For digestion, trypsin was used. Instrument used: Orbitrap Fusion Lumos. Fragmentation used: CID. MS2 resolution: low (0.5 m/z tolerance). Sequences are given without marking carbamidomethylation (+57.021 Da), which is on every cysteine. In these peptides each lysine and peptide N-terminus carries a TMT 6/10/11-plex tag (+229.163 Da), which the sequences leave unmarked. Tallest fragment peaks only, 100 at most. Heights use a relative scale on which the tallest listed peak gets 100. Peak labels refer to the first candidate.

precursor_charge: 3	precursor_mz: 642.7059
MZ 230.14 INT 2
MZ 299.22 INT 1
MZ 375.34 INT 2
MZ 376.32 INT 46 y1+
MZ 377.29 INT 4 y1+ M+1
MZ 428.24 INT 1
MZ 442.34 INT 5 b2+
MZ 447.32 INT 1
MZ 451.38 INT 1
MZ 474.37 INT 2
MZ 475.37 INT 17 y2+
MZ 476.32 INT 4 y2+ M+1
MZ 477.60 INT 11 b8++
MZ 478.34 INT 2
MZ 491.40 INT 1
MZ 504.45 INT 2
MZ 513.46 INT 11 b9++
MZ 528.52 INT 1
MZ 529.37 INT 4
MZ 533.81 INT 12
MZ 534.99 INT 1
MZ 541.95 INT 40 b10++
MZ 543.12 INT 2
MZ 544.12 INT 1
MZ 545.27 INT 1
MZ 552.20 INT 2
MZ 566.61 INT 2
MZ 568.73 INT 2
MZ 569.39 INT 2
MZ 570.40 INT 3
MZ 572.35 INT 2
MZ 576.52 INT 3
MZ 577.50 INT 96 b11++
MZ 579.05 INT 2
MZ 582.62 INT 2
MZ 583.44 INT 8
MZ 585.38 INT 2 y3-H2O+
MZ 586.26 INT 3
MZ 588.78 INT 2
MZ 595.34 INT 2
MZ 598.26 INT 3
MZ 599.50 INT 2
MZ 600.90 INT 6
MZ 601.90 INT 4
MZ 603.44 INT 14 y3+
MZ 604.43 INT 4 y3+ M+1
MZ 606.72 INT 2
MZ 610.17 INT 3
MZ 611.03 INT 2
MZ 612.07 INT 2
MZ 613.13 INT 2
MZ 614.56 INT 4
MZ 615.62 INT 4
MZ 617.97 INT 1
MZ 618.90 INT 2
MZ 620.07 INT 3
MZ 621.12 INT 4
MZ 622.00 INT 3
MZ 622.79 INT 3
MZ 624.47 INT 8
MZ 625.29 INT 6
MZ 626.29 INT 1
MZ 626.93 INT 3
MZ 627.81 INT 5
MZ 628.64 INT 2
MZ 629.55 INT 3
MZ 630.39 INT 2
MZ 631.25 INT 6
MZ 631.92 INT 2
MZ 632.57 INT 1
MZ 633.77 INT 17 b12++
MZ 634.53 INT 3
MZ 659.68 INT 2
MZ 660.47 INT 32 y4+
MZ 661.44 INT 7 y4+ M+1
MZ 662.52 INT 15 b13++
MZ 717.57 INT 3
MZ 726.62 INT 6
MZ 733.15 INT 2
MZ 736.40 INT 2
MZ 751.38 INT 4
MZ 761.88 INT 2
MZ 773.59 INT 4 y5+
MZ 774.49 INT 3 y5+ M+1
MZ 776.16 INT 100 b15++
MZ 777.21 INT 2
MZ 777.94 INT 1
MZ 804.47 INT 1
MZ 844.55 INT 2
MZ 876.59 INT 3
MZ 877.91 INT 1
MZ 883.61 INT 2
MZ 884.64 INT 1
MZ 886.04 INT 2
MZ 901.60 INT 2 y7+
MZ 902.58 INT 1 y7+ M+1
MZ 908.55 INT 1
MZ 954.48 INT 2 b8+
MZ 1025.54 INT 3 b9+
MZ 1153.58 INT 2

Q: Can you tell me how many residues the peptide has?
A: The peptide has 16 residues.

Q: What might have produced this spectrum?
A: DPLGAEAAAGALGQVK
Estimated confidence: secure, 99%
Close rivals: nothing close

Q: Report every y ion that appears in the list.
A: y1, y2, y3, y4, y5 and y7.